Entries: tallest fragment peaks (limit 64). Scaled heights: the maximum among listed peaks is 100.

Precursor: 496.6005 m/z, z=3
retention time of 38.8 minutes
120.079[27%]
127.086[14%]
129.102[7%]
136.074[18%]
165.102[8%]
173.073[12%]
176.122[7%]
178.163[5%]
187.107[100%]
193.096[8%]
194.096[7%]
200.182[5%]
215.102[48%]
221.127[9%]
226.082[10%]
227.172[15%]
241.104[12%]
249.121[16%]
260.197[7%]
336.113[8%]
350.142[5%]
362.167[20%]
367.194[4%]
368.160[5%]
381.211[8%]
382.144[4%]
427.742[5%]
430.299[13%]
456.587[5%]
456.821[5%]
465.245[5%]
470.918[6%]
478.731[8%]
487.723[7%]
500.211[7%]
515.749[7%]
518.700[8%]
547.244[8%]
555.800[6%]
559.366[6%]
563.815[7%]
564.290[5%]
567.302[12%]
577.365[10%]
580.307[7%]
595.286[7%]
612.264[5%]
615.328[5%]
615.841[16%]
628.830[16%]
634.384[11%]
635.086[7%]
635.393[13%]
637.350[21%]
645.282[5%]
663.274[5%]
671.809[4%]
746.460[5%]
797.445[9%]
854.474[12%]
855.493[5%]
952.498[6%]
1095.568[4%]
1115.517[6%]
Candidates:
- DVFTK[+43.0058]GYGFGLIK (strong)
Modifications: carbamylation on K5 | Formula: C71H106N16O19 | Intensity explained: 53% | Source protein: Non-selective voltage-gated ion channel VDAC1 (VDAC1, P21796) | Taxon: Homo sapiens | Measured neutral mass: 1486.780 Da | Stretches of unproven order: D1-V2, T4-K5, I12-K13
Explained peaks: 120.079: imm F; 129.102: y1-H2O; 136.074: imm Y; 187.107: a2; 215.102: b2; 221.127: internal FT-CO; 249.121: internal FT; 260.197: y2; 362.167: b3; 368.160: internal YGF; 427.742: y8 2+; 430.299: y4; 563.815: y10 2+; 577.365: y5; 628.830: y11-NH3 2+; 634.384: y6; 637.350: y11 2+; 797.445: y7; 854.474: y8; 1115.517: b10

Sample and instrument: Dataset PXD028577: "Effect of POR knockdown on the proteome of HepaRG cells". This sample is of Homo sapiens origin. Sample conditions: strain: HepaRG; material: differentiated HepaRG cells; genotype: vector control. Peptides were produced with trypsin as the protease. Data acquired on 6550 iFunnel Q-TOF LC/MS.